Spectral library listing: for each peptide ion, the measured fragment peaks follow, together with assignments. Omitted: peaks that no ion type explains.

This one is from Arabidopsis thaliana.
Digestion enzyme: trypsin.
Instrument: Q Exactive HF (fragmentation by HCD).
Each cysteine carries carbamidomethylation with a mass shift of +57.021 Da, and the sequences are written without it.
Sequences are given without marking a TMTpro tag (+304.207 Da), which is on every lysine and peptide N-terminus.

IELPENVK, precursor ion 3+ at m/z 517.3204
102.056  10 E immonium
199.108  18 internal PE-CO
227.103  22 internal PE
305.214  25 intact tag
341.146  15 internal PEN
390.304  16 a(1)
418.299  44 b(1)
451.320  100 y(1)
519.347  10 a(2)
547.342  99 b(2)
550.389  17 y(2)
632.435  11 a(3)
642.414  3 b(3)-H2O
647.406  5 y(3)-NH3
660.426  63 b(3)
664.432  13 y(3)
775.462  3 y(4)-H2O
776.449  6 y(4)-NH3
793.473  4 y(4)
886.520  7 b(5)
1000.562  3 b(6)
Estimated confidence: confident